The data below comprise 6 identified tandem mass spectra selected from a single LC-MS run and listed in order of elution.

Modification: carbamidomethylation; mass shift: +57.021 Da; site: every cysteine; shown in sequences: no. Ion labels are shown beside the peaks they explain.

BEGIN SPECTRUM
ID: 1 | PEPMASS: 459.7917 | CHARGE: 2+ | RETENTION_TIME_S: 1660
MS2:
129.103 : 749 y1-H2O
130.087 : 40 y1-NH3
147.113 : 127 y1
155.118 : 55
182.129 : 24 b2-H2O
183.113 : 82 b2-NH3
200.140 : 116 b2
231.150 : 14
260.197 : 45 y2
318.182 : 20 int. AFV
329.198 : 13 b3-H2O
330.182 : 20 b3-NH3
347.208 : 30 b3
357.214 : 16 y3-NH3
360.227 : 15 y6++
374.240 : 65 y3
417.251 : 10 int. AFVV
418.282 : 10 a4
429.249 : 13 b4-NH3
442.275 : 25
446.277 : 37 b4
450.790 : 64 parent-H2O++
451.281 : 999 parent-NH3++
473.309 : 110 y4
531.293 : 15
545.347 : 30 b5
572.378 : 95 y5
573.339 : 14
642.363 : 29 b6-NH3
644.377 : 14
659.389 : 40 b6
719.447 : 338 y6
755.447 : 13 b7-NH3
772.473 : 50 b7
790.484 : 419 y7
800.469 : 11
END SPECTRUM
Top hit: KAFVVNIK
Chance of being right: 0.99
Close rivals: none found
PTMs: none | Measured neutral mass: 917.569 Da | Residues whose order the peaks leave open: none

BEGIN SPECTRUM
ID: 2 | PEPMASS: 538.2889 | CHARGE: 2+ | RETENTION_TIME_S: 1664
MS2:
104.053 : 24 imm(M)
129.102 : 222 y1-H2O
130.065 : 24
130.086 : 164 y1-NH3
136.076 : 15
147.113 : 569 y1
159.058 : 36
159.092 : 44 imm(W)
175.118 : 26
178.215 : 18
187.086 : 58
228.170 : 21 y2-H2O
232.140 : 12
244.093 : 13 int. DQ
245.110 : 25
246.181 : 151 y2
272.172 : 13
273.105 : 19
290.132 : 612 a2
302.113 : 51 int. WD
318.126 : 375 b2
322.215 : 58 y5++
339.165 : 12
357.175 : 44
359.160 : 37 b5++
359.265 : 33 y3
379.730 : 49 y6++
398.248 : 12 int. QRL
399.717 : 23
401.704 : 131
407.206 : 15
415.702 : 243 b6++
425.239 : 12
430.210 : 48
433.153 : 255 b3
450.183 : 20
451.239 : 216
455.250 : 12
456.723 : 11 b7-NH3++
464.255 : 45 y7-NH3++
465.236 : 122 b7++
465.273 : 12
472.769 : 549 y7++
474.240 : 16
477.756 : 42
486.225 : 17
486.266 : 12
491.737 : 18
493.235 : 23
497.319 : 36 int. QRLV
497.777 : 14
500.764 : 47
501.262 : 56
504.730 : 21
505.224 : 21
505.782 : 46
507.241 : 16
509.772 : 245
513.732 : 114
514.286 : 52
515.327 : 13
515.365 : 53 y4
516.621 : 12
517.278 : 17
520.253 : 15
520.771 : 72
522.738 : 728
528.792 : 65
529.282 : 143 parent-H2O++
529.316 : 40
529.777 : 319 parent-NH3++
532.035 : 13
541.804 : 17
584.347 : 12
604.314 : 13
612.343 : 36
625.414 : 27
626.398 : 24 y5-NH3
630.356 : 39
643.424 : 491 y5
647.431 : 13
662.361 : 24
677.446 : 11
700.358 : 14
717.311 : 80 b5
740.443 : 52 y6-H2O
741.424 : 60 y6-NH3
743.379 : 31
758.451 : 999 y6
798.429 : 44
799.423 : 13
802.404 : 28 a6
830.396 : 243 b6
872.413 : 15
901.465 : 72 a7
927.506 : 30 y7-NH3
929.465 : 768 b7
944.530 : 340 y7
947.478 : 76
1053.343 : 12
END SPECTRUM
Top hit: MWDQRLVK
Chance of being right: 0.99
Close rivals: none found
PTMs: none | Measured neutral mass: 1074.563 Da | Residues whose order the peaks leave open: none

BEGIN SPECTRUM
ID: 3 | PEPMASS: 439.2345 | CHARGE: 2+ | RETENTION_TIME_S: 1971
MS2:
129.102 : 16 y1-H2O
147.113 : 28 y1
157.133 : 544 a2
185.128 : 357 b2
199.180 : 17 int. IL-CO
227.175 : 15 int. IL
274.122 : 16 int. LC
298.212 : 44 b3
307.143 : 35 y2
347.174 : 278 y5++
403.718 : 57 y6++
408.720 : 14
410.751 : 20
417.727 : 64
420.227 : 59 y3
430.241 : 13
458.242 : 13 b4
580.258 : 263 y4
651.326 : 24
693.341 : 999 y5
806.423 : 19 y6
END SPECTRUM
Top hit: AILCLCK
Chance of being right: 0.99
Close rivals: none found
PTMs: only the fixed ones | Measured neutral mass: 876.454 Da | Residues whose order the peaks leave open: none

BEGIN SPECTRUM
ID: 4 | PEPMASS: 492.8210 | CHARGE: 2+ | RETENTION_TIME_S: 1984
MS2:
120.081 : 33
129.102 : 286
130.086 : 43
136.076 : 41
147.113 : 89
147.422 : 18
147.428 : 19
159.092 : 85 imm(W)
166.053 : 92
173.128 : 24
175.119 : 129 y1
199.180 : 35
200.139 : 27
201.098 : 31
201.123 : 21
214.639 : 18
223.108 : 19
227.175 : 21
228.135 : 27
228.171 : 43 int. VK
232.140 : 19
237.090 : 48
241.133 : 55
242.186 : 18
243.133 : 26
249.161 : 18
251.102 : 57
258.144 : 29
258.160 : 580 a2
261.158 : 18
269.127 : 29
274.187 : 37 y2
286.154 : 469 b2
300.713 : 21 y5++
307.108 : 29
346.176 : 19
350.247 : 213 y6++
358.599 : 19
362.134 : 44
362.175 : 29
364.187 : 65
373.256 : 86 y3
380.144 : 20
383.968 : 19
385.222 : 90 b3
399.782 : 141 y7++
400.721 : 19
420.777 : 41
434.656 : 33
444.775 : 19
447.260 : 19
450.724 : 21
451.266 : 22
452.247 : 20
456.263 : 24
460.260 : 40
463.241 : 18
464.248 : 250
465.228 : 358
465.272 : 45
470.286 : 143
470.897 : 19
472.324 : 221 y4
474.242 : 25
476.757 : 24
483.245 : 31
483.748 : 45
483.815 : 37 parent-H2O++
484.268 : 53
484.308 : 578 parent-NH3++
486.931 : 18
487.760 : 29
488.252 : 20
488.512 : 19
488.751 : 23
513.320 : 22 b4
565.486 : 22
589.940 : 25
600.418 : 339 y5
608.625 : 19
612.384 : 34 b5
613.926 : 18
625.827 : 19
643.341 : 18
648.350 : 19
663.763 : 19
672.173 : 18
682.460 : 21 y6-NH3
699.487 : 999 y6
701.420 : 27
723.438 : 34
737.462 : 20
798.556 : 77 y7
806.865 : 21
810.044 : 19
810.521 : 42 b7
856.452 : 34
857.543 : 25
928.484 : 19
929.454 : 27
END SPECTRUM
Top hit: WVVKVVVR
Chance of being right: 0.99
Close rivals: none found
PTMs: none | Measured neutral mass: 983.627 Da | Residues whose order the peaks leave open: none

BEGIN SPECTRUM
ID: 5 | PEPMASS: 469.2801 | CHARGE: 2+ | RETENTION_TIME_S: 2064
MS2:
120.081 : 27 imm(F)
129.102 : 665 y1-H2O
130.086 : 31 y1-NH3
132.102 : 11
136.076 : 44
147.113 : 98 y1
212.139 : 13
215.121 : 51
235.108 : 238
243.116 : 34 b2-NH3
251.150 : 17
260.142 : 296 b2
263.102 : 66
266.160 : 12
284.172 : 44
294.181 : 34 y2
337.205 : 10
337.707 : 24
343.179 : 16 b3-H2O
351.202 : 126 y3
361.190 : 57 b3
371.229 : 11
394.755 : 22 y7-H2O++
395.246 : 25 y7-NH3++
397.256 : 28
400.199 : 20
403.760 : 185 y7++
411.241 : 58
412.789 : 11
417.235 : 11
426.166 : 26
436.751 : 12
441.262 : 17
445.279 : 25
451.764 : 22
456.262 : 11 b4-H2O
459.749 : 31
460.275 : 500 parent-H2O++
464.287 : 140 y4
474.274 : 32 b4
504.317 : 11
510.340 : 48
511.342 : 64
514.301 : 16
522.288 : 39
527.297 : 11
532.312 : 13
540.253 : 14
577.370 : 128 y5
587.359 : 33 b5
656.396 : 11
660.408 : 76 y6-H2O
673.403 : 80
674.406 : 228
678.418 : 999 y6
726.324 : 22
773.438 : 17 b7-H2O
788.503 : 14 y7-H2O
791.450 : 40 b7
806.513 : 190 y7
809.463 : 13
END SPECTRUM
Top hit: MKTILGFK
Chance of being right: 0.99
Close rivals: none found
PTMs: none | Measured neutral mass: 936.546 Da | Residues whose order the peaks leave open: none

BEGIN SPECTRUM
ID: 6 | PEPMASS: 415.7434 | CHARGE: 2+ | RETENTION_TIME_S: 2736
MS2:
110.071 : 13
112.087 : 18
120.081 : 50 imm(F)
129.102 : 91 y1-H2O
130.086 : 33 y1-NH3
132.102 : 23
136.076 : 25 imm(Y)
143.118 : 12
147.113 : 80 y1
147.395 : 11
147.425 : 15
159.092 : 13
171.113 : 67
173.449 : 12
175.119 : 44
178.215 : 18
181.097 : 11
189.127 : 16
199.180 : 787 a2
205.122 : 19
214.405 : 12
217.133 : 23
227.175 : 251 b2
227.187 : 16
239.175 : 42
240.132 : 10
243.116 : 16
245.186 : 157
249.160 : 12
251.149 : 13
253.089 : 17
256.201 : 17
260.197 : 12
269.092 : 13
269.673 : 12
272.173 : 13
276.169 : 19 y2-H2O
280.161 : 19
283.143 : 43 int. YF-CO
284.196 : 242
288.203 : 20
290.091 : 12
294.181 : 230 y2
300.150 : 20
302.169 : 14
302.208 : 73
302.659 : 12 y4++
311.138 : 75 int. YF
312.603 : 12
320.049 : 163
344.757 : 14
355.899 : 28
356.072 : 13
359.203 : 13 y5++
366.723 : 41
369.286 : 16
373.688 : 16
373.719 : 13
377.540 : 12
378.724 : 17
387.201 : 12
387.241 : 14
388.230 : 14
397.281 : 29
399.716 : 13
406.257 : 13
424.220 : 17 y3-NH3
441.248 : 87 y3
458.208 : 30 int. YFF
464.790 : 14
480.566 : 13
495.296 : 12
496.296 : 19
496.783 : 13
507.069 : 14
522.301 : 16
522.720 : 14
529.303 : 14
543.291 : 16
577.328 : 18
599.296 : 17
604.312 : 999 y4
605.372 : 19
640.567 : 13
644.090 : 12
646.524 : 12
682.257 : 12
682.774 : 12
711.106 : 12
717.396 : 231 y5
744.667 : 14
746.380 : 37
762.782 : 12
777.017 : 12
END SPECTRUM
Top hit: LIYFFK
Chance of being right: 0.98
Close rivals: none found
PTMs: none | Measured neutral mass: 829.472 Da | Residues whose order the peaks leave open: none

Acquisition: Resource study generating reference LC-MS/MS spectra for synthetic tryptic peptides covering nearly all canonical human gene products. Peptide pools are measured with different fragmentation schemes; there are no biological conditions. Recorded for this sample: run type: standard. The fragmentation method was HCD. Sample: chemically synthesised peptides.